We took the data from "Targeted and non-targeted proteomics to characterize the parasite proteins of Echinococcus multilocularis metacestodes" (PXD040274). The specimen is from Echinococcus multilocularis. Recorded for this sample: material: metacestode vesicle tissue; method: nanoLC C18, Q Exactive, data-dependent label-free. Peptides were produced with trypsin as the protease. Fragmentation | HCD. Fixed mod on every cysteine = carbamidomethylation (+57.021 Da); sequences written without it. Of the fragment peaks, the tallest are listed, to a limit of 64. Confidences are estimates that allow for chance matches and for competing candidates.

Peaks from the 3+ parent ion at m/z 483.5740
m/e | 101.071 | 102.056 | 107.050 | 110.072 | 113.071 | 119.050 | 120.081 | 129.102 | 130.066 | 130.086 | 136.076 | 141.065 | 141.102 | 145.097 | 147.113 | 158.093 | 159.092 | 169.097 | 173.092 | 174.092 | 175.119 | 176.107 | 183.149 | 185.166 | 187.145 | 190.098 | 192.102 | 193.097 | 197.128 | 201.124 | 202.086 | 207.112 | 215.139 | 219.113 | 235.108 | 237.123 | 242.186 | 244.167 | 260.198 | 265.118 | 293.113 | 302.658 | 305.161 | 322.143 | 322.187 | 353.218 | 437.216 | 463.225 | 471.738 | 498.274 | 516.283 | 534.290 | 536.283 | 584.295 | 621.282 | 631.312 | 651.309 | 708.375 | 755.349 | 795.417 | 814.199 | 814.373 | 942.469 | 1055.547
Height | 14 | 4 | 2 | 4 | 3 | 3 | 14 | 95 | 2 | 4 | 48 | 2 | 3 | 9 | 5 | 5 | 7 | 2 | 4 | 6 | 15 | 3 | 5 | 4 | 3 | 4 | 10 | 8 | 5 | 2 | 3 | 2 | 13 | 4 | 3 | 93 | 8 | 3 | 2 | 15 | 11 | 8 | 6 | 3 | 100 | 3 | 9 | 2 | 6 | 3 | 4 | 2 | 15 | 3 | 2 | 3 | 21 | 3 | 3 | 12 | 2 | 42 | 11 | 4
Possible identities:
* TYELKYDVDFR	almost certain, 99%
Modified residues: none; Elemental formula: C67H97N15O21; Calculated monoisotopic mass: 1447.6983 Da; Matched intensity: 60%; Bonds covered: 9 of 10; From protein: L-threonine 3-dehydrogenase, mitochondrial (EmuJ_000511900, A0A068Y017); Location: 308-318; Measured neutral mass: 1447.700 Da
Peak assignments:
* 102.06 = imm E
* 120.08 = imm F
* 136.08 = imm Y
* 158.09 = y1-NH3
* 175.12 = y1
* 219.11 = y3++
* 237.12 = a2
* 242.19 = internal LK
* 265.12 = b2
* 293.11 = internal YE
* 305.16 = y2-NH3
* 322.19 = y2
* 437.22 = y3
* 463.23 = y7-NH3++
* 471.74 = y7++
* 534.29 = internal YELK
* 536.28 = y4
* 651.31 = y5
* 814.37 = y6
* 942.47 = y7
* 1055.55 = y8